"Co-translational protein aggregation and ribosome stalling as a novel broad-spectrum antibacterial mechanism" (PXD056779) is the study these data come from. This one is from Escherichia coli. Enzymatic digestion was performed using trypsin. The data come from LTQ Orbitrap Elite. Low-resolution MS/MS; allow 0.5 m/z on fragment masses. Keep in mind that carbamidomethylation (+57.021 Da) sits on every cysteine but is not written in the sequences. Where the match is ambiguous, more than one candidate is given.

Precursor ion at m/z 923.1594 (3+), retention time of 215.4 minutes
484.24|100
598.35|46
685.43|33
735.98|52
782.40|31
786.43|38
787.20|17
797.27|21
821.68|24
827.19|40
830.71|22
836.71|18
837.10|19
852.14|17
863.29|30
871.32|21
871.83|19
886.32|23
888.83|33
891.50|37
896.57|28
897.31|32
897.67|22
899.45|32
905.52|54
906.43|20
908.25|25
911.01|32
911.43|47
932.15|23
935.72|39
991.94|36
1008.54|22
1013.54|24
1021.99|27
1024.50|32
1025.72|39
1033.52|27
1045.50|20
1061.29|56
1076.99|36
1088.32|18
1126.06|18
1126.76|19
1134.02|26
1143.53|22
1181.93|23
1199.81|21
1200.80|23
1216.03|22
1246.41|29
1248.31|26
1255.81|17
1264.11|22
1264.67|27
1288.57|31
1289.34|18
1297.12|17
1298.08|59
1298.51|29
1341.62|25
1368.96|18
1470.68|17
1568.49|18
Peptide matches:
#1 AGIPAGVFNVVTGSAGAVGNELTSNPLVR: 90%
Modified residues: none; Elemental formula: C121H199N35O39; Calculated monoisotopic mass: 2766.4664 Da; Mass error: -3.6 ppm; Share of listed intensity explained: 30%; Cleavages seen: 13 of 28; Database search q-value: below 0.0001; Source protein: Succinate-semialdehyde dehydrogenase I (gabD, A0A9Q6ZJ00); Neutral mass: 2766.456 Da; Residues whose order the peaks leave open: A1-I3, P4-N9, G13-A15, G16-A17, G19-E21, P26-V28
Annotated peaks: {"y4": 484.24, "y5": 598.35, "y6": 685.43, "y7": 786.43, "y17++": 821.68, "b9": 827.19, "y18++": 871.83, "y8": 899.45, "b22++": 991.94, "b11-NH3": 1008.54, "b11": 1025.72, "b12": 1126.76, "y11": 1199.81, "y26++": 1264.11, "b28++": 1297.12, "y12": 1298.51, "b15": 1341.62}